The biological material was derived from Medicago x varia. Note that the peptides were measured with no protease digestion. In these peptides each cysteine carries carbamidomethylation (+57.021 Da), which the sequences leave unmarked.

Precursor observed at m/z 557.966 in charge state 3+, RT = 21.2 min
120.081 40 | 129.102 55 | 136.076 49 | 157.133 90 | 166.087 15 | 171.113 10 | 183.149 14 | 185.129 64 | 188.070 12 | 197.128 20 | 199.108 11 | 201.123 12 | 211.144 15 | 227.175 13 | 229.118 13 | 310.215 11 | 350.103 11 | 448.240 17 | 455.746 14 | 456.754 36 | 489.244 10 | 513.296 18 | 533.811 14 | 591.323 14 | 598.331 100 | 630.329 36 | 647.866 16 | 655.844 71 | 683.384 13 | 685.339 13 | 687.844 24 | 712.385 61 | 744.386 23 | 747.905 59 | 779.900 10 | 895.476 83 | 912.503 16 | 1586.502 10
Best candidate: IAIDSM(ox)IPIGRGQRE (confident)
PTMs: oxidation on M6
Matched intensity: 67%
Bond coverage: 7 of 14
Order not fixed by the main ion series: S5-M6, P8-R11, G12-E15
Explained peaks:
| m/z | ion |
|---|---|
| 157.133 | a2+ |
| 185.129 | b2+ |
| 350.103 | internal DSM(ox) |
| 448.240 | y8-NH3++ |
| 456.754 | y8++ |
| 489.244 | y4+ |
| 513.296 | y9++ |
| 598.331 | y11-CH4SO++ |
| 630.329 | y11++ |
| 655.844 | y12-CH4SO++ |
| 685.339 | y6-NH3+ |
| 687.844 | y12++ |
| 712.385 | y13-CH4SO++ |
| 744.386 | y13++ |
| 747.905 | y14-CH4SO++ |
| 779.900 | y14++ |
| 895.476 | y8-NH3+ |
| 912.503 | y8+ |